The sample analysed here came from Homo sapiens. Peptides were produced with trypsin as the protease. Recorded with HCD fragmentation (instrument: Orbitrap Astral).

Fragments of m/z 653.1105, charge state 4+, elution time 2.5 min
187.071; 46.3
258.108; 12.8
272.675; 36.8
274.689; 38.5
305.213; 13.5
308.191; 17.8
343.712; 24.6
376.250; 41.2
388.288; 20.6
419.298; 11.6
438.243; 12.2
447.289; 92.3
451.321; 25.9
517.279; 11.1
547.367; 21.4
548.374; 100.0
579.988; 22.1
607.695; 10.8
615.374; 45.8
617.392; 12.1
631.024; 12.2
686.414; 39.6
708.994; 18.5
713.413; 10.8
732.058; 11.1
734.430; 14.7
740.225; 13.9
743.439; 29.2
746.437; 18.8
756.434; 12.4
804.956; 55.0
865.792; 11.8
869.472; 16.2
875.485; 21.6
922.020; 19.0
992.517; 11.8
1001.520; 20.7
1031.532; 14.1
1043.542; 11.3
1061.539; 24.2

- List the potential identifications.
  [TMTpro]-AAPAAGEEPSK[TMTpro]EEGEPK[TMTpro]
Certainty: almost certain, 99%
Alternatives: -

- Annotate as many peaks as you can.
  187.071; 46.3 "internal GE"
258.108; 12.8 "internal AGE"
272.675; 36.8 "n/a"
274.689; 38.5 "y2++"
305.213; 13.5 "intact tag"
308.191; 17.8 "n/a"
343.712; 24.6 "n/a"
376.250; 41.2 "b1"
388.288; 20.6 "n/a"
419.298; 11.6 "a2"
438.243; 12.2 "n/a"
447.289; 92.3 "b2"
451.321; 25.9 "y1"
517.279; 11.1 "y14++++"
547.367; 21.4 "n/a"
548.374; 100.0 "y2"
579.988; 22.1 "y10+++"
607.695; 10.8 "n/a"
615.374; 45.8 "b4"
617.392; 12.1 "internal PSK[TMTpro]"
631.024; 12.2 "n/a"
686.414; 39.6 "b5"
708.994; 18.5 "n/a"
713.413; 10.8 "n/a"
732.058; 11.1 "n/a"
734.430; 14.7 "y4"
740.225; 13.9 "n/a"
743.439; 29.2 "b6"
746.437; 18.8 "internal EPSK[TMTpro]"
756.434; 12.4 "y8++"
804.956; 55.0 "y9++"
865.792; 11.8 "n/a"
869.472; 16.2 "y10++"
875.485; 21.6 "n/a"
922.020; 19.0 "n/a"
992.517; 11.8 "y6"
1001.520; 20.7 "b8"
1031.532; 14.1 "b15++"
1043.542; 11.3 "n/a"
1061.539; 24.2 "n/a"